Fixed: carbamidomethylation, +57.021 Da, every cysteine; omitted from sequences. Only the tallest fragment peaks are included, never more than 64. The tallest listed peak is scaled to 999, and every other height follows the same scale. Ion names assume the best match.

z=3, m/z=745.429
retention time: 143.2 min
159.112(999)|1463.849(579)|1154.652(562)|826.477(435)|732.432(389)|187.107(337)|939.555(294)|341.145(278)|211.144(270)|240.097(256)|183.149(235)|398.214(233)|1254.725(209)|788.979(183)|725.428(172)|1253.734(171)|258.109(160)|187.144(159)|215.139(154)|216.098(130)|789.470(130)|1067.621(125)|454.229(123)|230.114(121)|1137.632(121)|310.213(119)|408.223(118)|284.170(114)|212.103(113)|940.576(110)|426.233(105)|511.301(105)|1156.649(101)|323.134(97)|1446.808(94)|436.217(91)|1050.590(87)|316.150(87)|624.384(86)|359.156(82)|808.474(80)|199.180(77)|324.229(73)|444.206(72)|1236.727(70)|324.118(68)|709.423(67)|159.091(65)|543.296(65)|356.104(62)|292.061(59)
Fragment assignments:
ion	m/z
a2	159.112
internal-LP-CO	183.149
b2	187.107
internal-TL-CO	187.144
internal-LP	211.144
internal-QT-H2O	212.103
internal-TL	215.139
internal-SQ	216.098
internal-QT	230.114
internal-EQ-H2O	240.097
internal-EQ	258.109
y2	284.170
internal-PLV	310.213
b3	316.150
internal-LLP	324.229
internal-EQT-H2O	341.145
internal-EQT	359.156
y3	398.214
b4	444.206
y4	511.301
y5	624.384
y6	725.428
y13^2	732.432
y14^2	788.979
y7-H2O	808.474
y7	826.477
y8	939.555
y9-NH3	1050.590
y9	1067.621
y10-NH3	1137.632
y10	1154.652
y11	1253.734
y13-NH3	1446.808
y13	1463.849
Match: SVEQTLLPLVSQITTLINHK (prob. 99%)
Backbone bonds with an ion: 15 of 19
Protein: Alpha-catulin (CTNNAL1, Q9UBT7)
Residues the ladder does not order: S1-V2, T5-L6, P8-L9, H19-K20

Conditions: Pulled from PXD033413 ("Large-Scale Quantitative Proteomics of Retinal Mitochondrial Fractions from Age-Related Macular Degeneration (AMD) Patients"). Species of origin: Homo sapiens. Sample details: material: retinal pigment epithelium, organelle-enriched fraction; clinical group: early AMD (Minnesota Grading System stage 2). The sample was digested using trypsin. Instrument of acquisition: Orbitrap Fusion Lumos.